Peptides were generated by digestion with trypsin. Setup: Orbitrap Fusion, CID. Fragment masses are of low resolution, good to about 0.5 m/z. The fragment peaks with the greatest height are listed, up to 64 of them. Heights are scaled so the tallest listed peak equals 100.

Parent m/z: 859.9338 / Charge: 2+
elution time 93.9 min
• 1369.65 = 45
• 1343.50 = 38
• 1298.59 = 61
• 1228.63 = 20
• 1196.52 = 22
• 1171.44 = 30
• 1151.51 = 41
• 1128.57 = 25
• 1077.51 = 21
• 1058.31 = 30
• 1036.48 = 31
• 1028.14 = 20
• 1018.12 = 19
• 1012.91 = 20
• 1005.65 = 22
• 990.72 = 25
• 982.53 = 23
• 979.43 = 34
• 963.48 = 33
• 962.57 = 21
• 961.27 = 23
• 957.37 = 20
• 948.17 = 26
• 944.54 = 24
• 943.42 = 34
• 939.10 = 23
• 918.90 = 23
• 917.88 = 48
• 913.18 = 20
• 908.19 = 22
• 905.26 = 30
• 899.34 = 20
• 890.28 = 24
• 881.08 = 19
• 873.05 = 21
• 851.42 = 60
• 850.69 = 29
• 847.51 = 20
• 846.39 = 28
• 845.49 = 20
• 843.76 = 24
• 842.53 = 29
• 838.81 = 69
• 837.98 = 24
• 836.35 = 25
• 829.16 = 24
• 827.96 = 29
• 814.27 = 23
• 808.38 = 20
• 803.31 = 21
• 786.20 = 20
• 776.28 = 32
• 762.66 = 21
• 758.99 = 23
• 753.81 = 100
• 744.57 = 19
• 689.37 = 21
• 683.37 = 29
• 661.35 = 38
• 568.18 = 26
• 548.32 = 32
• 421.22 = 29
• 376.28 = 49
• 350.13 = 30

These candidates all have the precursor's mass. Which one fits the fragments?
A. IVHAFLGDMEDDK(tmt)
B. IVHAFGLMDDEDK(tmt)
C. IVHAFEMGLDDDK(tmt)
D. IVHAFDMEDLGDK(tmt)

Option D: IVHAFDMEDLGDK(tmt).

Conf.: very high
Peaks accounted for:
376.28  y1
548.32  y3
661.35  y4
776.28  y5
1036.48  y7
1151.51  y8
1298.59  y9
1369.65  y10
753.81  y11(2+)
350.13  b3
421.22  b4
568.18  b5
683.37  b6
814.27  b7
943.42  b8
1058.31  b9
1171.44  b10
1228.63  b11
1343.50  b12
944.54  b8 M+1